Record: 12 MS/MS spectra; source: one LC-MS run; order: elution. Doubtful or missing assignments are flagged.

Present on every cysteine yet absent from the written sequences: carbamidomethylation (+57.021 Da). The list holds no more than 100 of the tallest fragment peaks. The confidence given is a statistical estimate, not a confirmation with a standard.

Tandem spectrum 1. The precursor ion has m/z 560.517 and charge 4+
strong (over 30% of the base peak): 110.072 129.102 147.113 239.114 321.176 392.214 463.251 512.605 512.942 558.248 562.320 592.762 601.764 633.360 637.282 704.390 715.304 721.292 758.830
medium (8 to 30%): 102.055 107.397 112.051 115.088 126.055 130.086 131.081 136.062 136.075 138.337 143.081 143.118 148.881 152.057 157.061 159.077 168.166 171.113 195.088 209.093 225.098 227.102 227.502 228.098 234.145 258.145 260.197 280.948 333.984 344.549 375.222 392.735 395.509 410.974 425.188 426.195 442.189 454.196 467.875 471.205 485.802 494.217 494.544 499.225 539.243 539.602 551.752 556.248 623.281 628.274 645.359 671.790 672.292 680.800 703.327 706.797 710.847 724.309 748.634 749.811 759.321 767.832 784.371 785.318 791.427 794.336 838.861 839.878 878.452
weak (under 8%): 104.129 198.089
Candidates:
* HSSPM(+15.99)GRTSTGSASSSAAVAASSK picked at isotope +1 - medium, 75%
* HSSP(+15.99)MGRTSTGSASSSAAVAASSK picked at isotope +1 - very low, 20%
Species: Homo sapiens
What each peak is (best match): 110.072 (Imm-H), 115.088 (int(AA-CO)), 129.102 (y(1)-H2O), 130.086 (y(1)-NH3), 131.081 (int(TG-CO)), 143.081 (int(AA)), 143.118 (int(AV-CO)), 147.113 (y(1)), 159.077 (int(TG)), 171.113 (int(AV)), 225.098 (b(2)), 234.145 (y(2)), 321.176 (y(3)), 392.214 (y(4)), 425.188 (b(13)^3), 454.196 (b(14)^3), 463.251 (y(5)), 558.248 (b(11)^2), 562.320 (y(6)), 592.762 (b(12)-H2O^2), 601.764 (b(12)^2), 628.274 (b(13)-H2O^2), 633.360 (y(7)), 637.282 (b(13)^2), 671.790 (b(14)-H2O^2), 672.292 (b(14)-NH3^2), 680.800 (b(14)^2), 704.390 (y(8)), 715.304 (b(15)-H2O^2), 724.309 (b(15)^2), 758.830 (b(16)-H2O^2), 759.321 (b(16)-NH3^2), 767.832 (b(16)^2), 791.427 (y(9)), 794.336 (b(17)-H2O^2), 838.861 (b(18)^2), 878.452 (y(10))

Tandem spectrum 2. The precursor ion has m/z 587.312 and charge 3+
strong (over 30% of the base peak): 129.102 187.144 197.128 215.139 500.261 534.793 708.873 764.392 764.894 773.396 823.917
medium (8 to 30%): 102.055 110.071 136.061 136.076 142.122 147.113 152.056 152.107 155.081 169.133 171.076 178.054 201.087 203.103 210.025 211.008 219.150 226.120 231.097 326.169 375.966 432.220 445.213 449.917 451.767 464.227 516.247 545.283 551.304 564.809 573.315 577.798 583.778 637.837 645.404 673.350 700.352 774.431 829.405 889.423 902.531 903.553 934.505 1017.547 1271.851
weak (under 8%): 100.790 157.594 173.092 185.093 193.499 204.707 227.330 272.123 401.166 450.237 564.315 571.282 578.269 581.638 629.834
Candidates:
* LTEAAEQN(+0.98)KEAIRSAK - fairly high, 95%
Modified residues: deamidation on N8
Matched intensity: 58%
Species: Homo sapiens
What each peak is: 102.055 (Imm-E), 129.102 (y(1)-H2O), 147.113 (y(1)), 173.092 (int(EA-CO)), 187.144 (a(2)), 197.128 (b(2)-H2O), 201.087 (int(EA)), 203.103 (int(TE-CO)), 215.139 (b(2)), 231.097 (int(TE)), 272.123 (int(EAA)), 326.169 (b(3)-H2O), 401.166 (int(EAAE)), 451.767 (y(8)^2), 564.315 (y(10)-H2O^2), 564.809 (y(10)-NH3^2), 573.315 (y(10)^2), 581.638 (precursor-NH3^3), 637.837 (y(11)^2), 645.404 (y(6)), 673.350 (y(12)^2), 700.352 (y(13)-NH3^2), 708.873 (y(13)^2), 764.392 (y(14)-H2O^2), 764.894 (y(14)-H2O^2 13C), 773.396 (y(14)^2), 823.917 (y(15)^2), 902.531 (y(8))

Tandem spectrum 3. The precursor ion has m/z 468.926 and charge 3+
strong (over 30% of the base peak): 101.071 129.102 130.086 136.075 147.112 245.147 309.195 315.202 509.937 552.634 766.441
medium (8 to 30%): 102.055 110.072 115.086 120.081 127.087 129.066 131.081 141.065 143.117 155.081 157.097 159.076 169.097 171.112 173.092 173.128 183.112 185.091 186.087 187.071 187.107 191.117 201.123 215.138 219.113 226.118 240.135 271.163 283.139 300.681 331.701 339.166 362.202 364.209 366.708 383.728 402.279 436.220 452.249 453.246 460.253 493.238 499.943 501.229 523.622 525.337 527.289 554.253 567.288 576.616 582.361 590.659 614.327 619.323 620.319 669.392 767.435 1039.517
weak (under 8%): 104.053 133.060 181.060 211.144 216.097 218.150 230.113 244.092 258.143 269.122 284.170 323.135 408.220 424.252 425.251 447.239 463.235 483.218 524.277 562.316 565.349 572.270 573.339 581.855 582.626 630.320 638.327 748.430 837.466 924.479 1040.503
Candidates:
* GPQGLGQPSGPLPAK picked at isotope +1 - high, 99%
Modified residues: none
Matched intensity: 33%
Species: Homo sapiens
What each peak is: 101.071 (Imm-Q), 127.087 (a(2)), 129.102 (y(1)-H2O), 130.086 (y(1)-NH3), 147.112 (y(1)), 155.081 (b(2)), 201.123 (y(2)-NH3), 218.150 (y(2)), 283.139 (b(3)), 315.202 (y(3)), 323.135 (b(4)-NH3), 339.166 (int(PSGP)), 383.728 (y(8)^2), 425.251 (a(5)), 436.220 (b(5)-NH3), 452.249 (int(PSGPL)), 453.246 (b(5)), 493.238 (b(6)-NH3), 525.337 (y(5)), 582.361 (y(6)), 620.319 (b(7)-H2O), 638.327 (b(7)), 669.392 (y(7)), 748.430 (y(8)-H2O), 766.441 (y(8))

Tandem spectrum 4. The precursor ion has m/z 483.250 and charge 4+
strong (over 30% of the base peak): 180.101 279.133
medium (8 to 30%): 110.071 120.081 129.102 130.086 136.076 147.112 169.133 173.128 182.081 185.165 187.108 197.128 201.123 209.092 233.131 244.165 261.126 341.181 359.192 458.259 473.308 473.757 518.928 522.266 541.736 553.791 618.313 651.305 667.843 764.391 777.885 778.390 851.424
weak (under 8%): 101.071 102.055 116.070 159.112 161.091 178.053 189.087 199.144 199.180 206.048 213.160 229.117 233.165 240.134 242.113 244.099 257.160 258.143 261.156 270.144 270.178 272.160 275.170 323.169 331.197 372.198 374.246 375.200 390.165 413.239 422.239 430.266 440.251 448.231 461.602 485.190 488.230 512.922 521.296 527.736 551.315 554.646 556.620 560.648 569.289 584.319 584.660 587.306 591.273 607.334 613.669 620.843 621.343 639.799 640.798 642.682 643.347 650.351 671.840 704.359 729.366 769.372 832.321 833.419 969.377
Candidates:
* LM(+15.99)LPDTCRSDHIVVQK picked at isotope +2 - fairly high, 90%
Modified residues: oxidation on M2
Matched intensity: 24%
Species: Homo sapiens
What each peak is: 101.071 (Imm-Q), 110.071 (Imm-H), 129.102 (y(1)-H2O), 130.086 (y(1)-NH3), 147.112 (y(1)), 197.128 (b(2)-CH4SO), 233.131 (a(2)), 257.160 (y(2)-H2O), 258.143 (y(2)-NH3), 261.126 (b(2)), 275.170 (y(2)), 374.246 (y(3)), 448.231 (y(11)^3), 473.308 (y(4)), 518.928 (b(13)^3), 556.620 (y(14)^3), 671.840 (y(11)^2), 729.366 (y(12)^2), 769.372 (b(13)-NH3^2), 777.885 (b(13)^2), 778.390 (b(13)^2 13C)

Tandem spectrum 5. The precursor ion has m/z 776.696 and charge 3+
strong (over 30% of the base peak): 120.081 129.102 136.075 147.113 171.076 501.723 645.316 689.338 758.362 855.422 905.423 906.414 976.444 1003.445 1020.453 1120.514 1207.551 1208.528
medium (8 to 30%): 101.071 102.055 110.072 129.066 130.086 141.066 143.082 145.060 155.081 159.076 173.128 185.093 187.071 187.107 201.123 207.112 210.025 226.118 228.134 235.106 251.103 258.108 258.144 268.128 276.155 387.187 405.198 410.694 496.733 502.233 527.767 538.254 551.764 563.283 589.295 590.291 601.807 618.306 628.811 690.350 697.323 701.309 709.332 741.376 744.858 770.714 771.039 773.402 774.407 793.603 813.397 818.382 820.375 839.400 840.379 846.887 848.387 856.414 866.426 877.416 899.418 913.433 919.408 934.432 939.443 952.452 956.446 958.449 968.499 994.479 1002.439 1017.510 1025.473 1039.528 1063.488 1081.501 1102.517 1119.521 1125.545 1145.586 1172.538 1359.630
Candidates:
* YAM(+15.99)RYFATVSGSASEANVEEK picked at isotope +2 - high, 99%
Modified residues: oxidation on M3
Matched intensity: 49%
Species: Homo sapiens
What each peak is: 102.055 (Imm-E), 120.081 (Imm-F), 129.102 (y(1)-H2O), 130.086 (y(1)-NH3), 136.075 (Imm-Y), 141.066 (int(SA-H2O)), 145.060 (int(SG)), 147.113 (y(1)), 159.076 (int(SA)), 173.128 (int(TV-CO)), 187.107 (int(VS)), 201.123 (int(TV)), 207.112 (a(2)), 235.106 (b(2)), 258.144 (y(2)-H2O), 276.155 (y(2)), 387.187 (y(3)-H2O), 405.198 (y(3)), 501.723 (b(8)-H2O^2), 538.254 (b(4)), 551.764 (b(9)-NH3^2), 618.306 (y(5)), 689.338 (y(6)), 701.309 (b(5)), 813.397 (y(16)^2), 818.382 (y(7)), 820.375 (a(6)), 848.387 (b(6)), 905.423 (y(8)), 919.408 (b(7)), 952.452 (b(18)-H2O^2), 958.449 (y(9)-H2O), 976.444 (y(9)), 1002.439 (b(8)-H2O), 1003.445 (b(8)-NH3), 1020.453 (b(8)), 1063.488 (y(10)), 1102.517 (b(9)-NH3), 1119.521 (b(9)), 1120.514 (y(11)), 1207.551 (y(12))

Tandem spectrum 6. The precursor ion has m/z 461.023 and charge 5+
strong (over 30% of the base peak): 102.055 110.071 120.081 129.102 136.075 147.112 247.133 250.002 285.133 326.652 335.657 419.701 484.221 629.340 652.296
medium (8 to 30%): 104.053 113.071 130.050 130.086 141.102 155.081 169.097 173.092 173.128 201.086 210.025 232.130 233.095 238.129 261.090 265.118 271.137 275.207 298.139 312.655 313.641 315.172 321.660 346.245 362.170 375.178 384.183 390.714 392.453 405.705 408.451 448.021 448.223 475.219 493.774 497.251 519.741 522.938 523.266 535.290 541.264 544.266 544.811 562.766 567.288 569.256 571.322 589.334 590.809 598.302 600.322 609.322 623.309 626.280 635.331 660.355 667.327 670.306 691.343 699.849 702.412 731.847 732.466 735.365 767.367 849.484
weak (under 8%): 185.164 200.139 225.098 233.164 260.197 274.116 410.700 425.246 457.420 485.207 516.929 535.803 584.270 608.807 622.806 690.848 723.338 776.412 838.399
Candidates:
* SHRGMTPAEAEM(+15.99)HFLENAKK picked at isotope +1 - high, 99%
Modified residues: oxidation on M12
Matched intensity: 63%
Species: Homo sapiens
What each peak is: 102.055 (Imm-E), 104.053 (Imm-M), 110.071 (Imm-H), 120.081 (Imm-F), 129.102 (y(1)-H2O), 130.086 (y(1)-NH3), 141.102 (int(PA-CO)), 147.112 (y(1)), 169.097 (int(PA)), 173.092 (int(AE-CO)), 200.139 (int(AK)), 201.086 (int(AE)), 225.098 (b(2)), 233.095 (int(MT)), 275.207 (y(2)), 285.133 (b(5)^2), 298.139 (int(PAE)), 326.652 (b(6)-H2O^2), 335.657 (b(6)^2), 346.245 (y(3)), 375.178 (b(7)-H2O^2), 384.183 (b(7)^2), 410.700 (b(8)-H2O^2), 419.701 (b(8)^2), 425.246 (y(7)^2), 448.021 (precursor-CH4SO^5), 448.223 (precursor-CH4SO^5 13C), 457.420 (precursor-NH3^5), 475.219 (b(9)-H2O^2), 484.221 (b(9)^2), 493.774 (y(8)^2), 519.741 (b(10)^2), 535.290 (y(9)-CH4SO^2), 541.264 (a(5)), 544.266 (y(14)^3), 567.288 (y(9)^2), 569.256 (b(5)), 571.322 (y(5)-H2O), 584.270 (b(11)^2), 589.334 (y(5)), 622.806 (y(10)-H2O^2), 623.309 (y(10)-NH3^2), 635.331 (y(11)-CH4SO^2), 652.296 (b(17)^3), 667.327 (y(11)^2), 670.306 (b(6)), 699.849 (y(12)-CH4SO^2), 702.412 (y(6)), 723.338 (y(12)-NH3^2), 731.847 (y(12)^2), 767.367 (b(7)), 838.399 (b(8)), 849.484 (y(7))

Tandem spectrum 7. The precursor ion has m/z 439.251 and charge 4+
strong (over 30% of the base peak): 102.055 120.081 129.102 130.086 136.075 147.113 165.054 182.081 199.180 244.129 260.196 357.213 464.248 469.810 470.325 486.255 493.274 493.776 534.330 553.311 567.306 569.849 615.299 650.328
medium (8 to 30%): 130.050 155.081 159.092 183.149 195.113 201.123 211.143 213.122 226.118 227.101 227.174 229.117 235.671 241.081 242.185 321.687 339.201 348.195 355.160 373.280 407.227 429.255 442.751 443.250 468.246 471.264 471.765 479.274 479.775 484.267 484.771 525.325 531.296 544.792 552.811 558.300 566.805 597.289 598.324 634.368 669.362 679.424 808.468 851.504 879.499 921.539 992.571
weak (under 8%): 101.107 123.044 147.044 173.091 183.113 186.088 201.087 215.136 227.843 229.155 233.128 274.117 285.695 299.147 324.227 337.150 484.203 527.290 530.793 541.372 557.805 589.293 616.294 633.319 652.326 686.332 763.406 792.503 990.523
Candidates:
* KDLEEAEGRLAAPLLK picked at isotope +1 - high, 99%
Modified residues: none
Matched intensity: 40%
Species: Homo sapiens
What each peak is: 101.107 (a(1)), 102.055 (Imm-E), 129.102 (y(1)-H2O), 130.086 (y(1)-NH3), 147.113 (y(1)), 226.118 (b(2)-H2O), 227.101 (b(2)-NH3), 235.671 (y(4)^2), 242.185 (y(2)-H2O), 244.129 (b(2)), 260.196 (y(2)), 299.147 (b(5)-H2O^2), 324.227 (int(PLL)), 339.201 (b(3)-H2O), 357.213 (b(3)), 373.280 (y(3)), 468.246 (b(4)-H2O), 469.810 (y(9)^2), 486.255 (b(4)), 525.325 (y(10)-H2O^2), 534.330 (y(10)^2), 541.372 (y(5)), 569.849 (y(11)^2), 597.289 (b(5)-H2O), 615.299 (b(5)), 634.368 (y(12)^2), 686.332 (b(6))

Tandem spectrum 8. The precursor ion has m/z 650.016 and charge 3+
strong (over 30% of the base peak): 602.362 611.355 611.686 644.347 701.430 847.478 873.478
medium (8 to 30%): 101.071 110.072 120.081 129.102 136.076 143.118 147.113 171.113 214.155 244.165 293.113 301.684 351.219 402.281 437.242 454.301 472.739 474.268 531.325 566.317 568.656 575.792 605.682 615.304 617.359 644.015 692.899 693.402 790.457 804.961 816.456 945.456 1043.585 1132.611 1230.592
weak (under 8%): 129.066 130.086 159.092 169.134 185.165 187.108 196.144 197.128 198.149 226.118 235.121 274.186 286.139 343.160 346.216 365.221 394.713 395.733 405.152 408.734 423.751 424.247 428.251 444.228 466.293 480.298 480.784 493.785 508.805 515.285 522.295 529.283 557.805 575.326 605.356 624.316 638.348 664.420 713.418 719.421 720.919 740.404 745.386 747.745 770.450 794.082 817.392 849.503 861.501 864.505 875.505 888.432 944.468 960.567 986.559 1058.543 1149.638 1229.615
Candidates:
* QIS(+79.97)VRGLAGLGDVAEVRK - high, 98%
Modified residues: phosphorylation on S3
Matched intensity: 52%
Species: Homo sapiens
What each peak is: 101.071 (a(1)), 129.066 (int(AG)), 129.102 (y(1)-H2O), 130.086 (y(1)-NH3), 143.118 (int(GL-CO)), 147.113 (y(1)), 171.113 (int(GL)), 214.155 (a(2)), 286.139 (int(LGD)), 301.684 (y(5)^2), 343.160 (int(GLGD)), 351.219 (y(6)^2), 402.281 (y(3)), 408.734 (y(7)^2), 437.242 (y(8)^2), 444.228 (b(8)-H2O^2), 472.739 (b(9)-H2O^2), 493.785 (y(9)^2), 522.295 (y(10)^2), 529.283 (b(10)-H2O^2), 531.325 (y(4)), 575.326 (b(12)-H3PO4^2), 602.362 (y(5)), 605.356 (y(12)-H2O^2), 615.304 (b(12)-H2O^2), 617.359 (precursor-H3PO4^3), 624.316 (b(12)^2), 644.015 (precursor-H2O^3), 644.347 (precursor-NH3^3), 701.430 (y(6)), 720.919 (y(14)^2), 770.450 (y(15)^2), 804.961 (y(16)-H3PO4^2), 816.456 (y(7)), 817.392 (b(7)-NH3), 861.501 (y(17)-H3PO4^2), 864.505 (b(9)-H3PO4), 873.478 (y(8)), 888.432 (b(8)-NH3), 944.468 (b(9)-H2O), 945.456 (b(9)-NH3), 986.559 (y(9)), 1043.585 (y(10)), 1058.543 (b(10)-NH3), 1149.638 (b(12)-H3PO4), 1230.592 (b(12)-NH3)

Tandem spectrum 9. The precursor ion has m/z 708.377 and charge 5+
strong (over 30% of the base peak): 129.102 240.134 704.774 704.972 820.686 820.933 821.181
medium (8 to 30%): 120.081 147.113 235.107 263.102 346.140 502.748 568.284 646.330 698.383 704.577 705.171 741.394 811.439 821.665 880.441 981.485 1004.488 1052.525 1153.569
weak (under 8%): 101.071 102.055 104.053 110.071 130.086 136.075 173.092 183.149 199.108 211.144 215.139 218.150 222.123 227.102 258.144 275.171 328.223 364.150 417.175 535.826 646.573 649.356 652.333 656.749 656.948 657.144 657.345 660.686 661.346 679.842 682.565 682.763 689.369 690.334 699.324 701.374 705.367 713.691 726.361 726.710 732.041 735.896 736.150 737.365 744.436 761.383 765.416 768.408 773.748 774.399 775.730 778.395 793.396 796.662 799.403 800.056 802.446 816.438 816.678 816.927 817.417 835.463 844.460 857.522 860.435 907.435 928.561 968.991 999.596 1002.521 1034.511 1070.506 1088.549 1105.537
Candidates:
* EKPNQPAPRPPRQGPTNEAQMAAAAALARLEQK picked at isotope +1 - fairly high, 85%
Modified residues: none
Matched intensity: 30%
Species: Homo sapiens
What each peak is: 101.071 (Imm-Q), 102.055 (a(1)), 104.053 (Imm-M), 129.102 (y(1)-H2O), 130.086 (y(1)-NH3), 147.113 (y(1)), 240.134 (b(2)-H2O), 258.144 (b(2)), 275.171 (y(2)), 535.826 (y(10)^2), 656.749 (y(31)^5), 656.948 (y(31)^5 13C), 657.144 (y(31)^5 13C2), 657.345 (y(31)^5 13C3), 689.369 (b(19)^3), 704.577 (precursor-H2O^5), 704.774 (precursor-NH3^5), 704.972 (precursor-NH3^5 13C), 705.171 (precursor-NH3^5 13C2), 705.367 (precursor-NH3^5 13C3), 732.041 (b(20)^3), 744.436 (y(6)), 768.408 (b(14)-H2O^2), 775.730 (b(21)^3), 799.403 (b(22)^3), 857.522 (y(7)), 928.561 (y(8)), 999.596 (y(9)), 1088.549 (b(20)-H2O^2)

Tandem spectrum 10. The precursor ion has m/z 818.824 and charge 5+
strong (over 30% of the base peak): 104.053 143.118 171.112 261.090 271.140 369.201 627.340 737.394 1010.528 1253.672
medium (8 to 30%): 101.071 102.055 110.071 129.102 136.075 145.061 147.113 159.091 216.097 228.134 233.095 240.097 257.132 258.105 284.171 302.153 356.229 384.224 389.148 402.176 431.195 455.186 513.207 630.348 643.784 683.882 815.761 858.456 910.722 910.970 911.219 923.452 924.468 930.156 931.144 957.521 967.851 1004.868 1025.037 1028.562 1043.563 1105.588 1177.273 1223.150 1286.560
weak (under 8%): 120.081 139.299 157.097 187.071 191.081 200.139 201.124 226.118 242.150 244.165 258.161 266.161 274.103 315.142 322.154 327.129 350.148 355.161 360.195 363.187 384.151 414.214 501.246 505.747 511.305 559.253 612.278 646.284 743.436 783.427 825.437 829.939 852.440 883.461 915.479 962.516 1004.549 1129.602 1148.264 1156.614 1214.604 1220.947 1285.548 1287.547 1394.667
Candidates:
* AVMEQSGAWVQLSQKPEGINLQERVVTVSGEPEQVHK picked at isotope +2 - high, 98%
Modified residues: none
Matched intensity: 55%
Species: Homo sapiens
What each peak is: 101.071 (Imm-Q), 102.055 (Imm-E), 104.053 (Imm-M), 110.071 (Imm-H), 129.102 (y(1)-H2O), 143.118 (a(2)), 145.061 (int(SG)), 147.113 (y(1)), 159.091 (Imm-W), 171.112 (b(2)), 187.071 (int(EG)), 200.139 (int(VQ-CO)), 201.124 (int(LS)), 216.097 (int(QS)), 228.134 (int(VQ)), 233.095 (int(ME-CO)), 242.150 (int(QL)), 261.090 (int(ME)), 266.161 (y(2)-H2O), 274.103 (int(SGE)), 284.171 (y(2)), 302.153 (b(3)), 315.142 (int(GAW)), 355.161 (int(PEQ)), 360.195 (y(6)-H2O^2), 369.201 (y(6)^2), 389.148 (int(MEQ)), 402.176 (int(SGAW)), 414.214 (int(WVQ)), 431.195 (b(4)), 505.747 (y(9)^2), 559.253 (b(5)), 646.284 (b(6)), 737.394 (y(6)), 815.761 (y(22)^3), 858.456 (y(23)^3), 923.452 (y(8)), 930.156 (y(25)^3), 967.851 (y(26)^3), 1010.528 (y(27)^3), 1025.037 (y(18)^2), 1043.563 (y(28)^3), 1105.588 (y(29)^3), 1148.264 (y(31)^3), 1177.273 (y(32)^3), 1223.150 (y(22)^2)

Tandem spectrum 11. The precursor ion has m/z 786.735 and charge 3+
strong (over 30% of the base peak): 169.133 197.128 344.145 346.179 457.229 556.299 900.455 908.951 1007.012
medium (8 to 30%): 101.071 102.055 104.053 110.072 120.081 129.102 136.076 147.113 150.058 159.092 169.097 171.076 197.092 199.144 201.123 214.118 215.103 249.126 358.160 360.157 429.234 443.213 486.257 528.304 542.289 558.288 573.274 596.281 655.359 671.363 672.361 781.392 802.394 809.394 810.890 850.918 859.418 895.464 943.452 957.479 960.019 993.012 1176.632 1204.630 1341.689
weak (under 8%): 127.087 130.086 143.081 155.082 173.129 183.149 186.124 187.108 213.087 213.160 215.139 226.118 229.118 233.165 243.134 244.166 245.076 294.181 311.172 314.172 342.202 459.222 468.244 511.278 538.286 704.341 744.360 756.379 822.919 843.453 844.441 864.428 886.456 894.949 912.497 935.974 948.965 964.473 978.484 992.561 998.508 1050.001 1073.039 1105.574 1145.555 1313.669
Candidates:
* VNPDFVHPDARSPTSPVPVPVM - high, 99%
Modified residues: none
Matched intensity: 31%
Species: Homo sapiens
What each peak is: 104.053 (Imm-M), 110.072 (Imm-H), 120.081 (Imm-F), 150.058 (y(1)), 186.124 (a(2)), 197.092 (b(2)-NH3), 214.118 (b(2)), 249.126 (y(2)), 294.181 (int(PVP)), 311.172 (b(3)), 346.179 (y(3)), 360.157 (int(PDF)), 459.222 (int(PDFV)), 596.281 (int(PDFVH)), 809.394 (b(7)), 810.890 (b(15)^2), 859.418 (b(16)^2), 908.951 (b(17)^2), 948.965 (b(18)-NH3^2), 957.479 (b(18)^2), 998.508 (b(19)-NH3^2), 1007.012 (b(19)^2), 1073.039 (y(20)^2)

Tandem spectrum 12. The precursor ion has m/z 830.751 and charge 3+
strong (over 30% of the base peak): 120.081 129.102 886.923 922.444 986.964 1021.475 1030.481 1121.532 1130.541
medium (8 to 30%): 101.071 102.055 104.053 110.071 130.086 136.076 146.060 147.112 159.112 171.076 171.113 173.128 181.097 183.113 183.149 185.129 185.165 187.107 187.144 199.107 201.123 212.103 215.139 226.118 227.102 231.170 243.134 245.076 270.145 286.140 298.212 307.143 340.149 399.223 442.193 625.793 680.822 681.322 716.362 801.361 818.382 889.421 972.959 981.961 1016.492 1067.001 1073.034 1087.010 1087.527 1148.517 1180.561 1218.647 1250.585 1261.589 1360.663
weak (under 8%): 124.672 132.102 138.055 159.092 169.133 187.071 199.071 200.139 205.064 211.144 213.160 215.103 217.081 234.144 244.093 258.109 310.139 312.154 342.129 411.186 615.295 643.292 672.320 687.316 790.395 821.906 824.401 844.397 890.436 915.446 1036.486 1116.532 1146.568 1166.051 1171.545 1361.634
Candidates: unknown

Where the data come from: Organism(s): Homo sapiens. Protease used: trypsin. The fragments were produced by HCD.